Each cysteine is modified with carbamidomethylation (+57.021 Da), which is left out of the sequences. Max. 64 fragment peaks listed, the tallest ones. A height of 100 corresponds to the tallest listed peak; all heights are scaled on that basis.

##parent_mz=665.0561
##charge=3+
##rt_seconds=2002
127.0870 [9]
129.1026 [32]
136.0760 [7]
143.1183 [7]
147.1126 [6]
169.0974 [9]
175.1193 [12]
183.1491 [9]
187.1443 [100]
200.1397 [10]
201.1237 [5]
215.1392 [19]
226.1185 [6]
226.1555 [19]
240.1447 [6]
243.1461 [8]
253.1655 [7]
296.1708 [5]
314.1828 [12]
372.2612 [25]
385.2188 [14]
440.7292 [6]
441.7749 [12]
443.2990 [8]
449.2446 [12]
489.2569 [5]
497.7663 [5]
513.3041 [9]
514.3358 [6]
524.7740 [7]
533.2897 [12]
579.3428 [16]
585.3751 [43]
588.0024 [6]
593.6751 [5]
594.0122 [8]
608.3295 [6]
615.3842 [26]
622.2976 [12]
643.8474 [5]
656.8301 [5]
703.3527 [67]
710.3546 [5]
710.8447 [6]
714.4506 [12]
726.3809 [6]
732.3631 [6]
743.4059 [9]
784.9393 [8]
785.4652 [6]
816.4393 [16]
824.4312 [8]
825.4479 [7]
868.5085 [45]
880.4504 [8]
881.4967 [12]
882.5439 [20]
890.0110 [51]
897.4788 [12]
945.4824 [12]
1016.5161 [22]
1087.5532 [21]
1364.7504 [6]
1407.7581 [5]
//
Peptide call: TIPITREEK[Carbamyl]PAVTAAPKK
Match confidence: very likely
Could also be: nothing close
Modifications: carbamylation on K9
Chemical formula: C88H153N25O27
Calculated mass: 1992.1368 Da
Precursor mass error: +4.9 ppm
Bond coverage: 9 of 17
Source protein: Alpha-crystallin B chain (CRYAB, P02511)
Protein's organism: Homo sapiens
Observed mass: 1992.146 Da
Matched peaks:
* 129.1026 = y1-H2O
* 147.1126 = y1
* 187.1443 = a2
* 215.1392 = b2
* 372.2612 = y3
* 441.7749 = y9++
* 443.2990 = y4
* 514.3358 = y5
* 593.6751 = y16+++
* 594.0122 = y16+++ iso1
* 615.3842 = y6
* 714.4506 = y7
* 726.3809 = PITREE internal
* 784.9393 = y14++
* 881.4967 = y16-NH3++
* 882.5439 = y9
* 890.0110 = y16++

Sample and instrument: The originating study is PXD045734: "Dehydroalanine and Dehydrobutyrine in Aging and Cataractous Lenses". The origin of the sample is Homo sapiens. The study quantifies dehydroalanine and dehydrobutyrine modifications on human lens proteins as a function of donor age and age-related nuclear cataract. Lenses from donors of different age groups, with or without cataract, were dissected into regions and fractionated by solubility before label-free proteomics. Sample details: material: lens fiber cells; extract: urea-insoluble fraction; lens region: outer nucleus. Digestion enzyme: trypsin. Spectra were recorded on Q Exactive using HCD fragmentation.